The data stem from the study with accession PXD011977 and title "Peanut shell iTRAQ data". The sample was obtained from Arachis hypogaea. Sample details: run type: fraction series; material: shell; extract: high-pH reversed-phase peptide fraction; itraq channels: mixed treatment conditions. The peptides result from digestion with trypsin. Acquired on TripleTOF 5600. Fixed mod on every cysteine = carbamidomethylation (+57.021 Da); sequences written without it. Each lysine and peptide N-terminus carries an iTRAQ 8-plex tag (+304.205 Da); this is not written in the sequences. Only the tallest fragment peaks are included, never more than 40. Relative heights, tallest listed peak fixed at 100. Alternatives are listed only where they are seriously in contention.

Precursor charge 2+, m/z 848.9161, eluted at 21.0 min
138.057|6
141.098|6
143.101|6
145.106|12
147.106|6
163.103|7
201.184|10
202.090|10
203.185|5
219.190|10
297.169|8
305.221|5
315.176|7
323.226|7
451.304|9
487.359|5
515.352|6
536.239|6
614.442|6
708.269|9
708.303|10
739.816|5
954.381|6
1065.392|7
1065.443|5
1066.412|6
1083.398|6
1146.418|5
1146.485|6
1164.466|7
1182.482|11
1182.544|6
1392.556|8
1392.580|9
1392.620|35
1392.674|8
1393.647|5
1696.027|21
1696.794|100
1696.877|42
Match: PIVEMDGDEMTR
How sure: moderate
Observed mass: 1695.818 Da
Matched peaks:
487.359 → a2
515.352 → b2
536.239 → y4
708.303 → y6
954.381 → y8
1065.392 → y9-H2O
1083.398 → y9
1164.466 → y10-H2O
1182.482 → y10